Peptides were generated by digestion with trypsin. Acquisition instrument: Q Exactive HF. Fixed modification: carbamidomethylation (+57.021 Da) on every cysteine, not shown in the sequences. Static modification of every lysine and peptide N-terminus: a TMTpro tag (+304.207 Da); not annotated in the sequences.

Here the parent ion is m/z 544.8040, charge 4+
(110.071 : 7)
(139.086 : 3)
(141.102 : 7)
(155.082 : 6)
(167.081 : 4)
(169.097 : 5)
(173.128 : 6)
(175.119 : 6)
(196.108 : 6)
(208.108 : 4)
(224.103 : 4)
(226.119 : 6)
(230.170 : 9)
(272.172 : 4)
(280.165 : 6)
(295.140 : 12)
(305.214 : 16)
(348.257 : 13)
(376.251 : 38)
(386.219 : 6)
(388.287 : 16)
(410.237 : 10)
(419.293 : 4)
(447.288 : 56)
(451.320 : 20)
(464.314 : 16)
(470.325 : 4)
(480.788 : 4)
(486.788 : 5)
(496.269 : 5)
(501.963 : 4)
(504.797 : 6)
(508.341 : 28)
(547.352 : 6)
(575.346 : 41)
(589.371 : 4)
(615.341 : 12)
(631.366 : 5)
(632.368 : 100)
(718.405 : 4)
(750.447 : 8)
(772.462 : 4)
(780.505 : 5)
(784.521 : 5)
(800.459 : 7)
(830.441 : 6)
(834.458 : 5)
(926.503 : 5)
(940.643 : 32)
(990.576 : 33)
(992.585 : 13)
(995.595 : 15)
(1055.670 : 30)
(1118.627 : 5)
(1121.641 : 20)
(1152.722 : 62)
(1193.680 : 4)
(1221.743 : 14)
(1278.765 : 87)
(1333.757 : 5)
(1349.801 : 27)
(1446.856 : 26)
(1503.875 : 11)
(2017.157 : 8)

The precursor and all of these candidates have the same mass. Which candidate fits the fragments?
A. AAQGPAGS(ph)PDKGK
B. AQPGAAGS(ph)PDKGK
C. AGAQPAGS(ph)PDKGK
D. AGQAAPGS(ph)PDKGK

(A)

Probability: 99%
Labelled peaks: 451.320 [y_1] | 508.341 [y_2] | 940.643 [y_3] | 1055.670 [y_4] | 1152.722 [y_5] | 376.251 [b_1] | 447.288 [b_2] | 575.346 [b_3] | 632.368 [b_4] | 800.459 [b_6] | 1221.743 [y_6-H3PO4] | 1278.765 [y_7-H3PO4] | 1349.801 [y_8-H3PO4] | 1446.856 [y_9-H3PO4] | 1503.875 [y_10-H3PO4] | 615.341 [b_4-NH3] | 926.503 [b_8-H3PO4] | 348.257 [a_1] | 419.293 [a_2] | 547.352 [a_3] | 772.462 [a_6] | 141.102 [internal PA-CO] | 155.082 [internal GP] | 169.097 [internal PA] | 226.119 [internal GPA] | 305.214 [cleaved tag]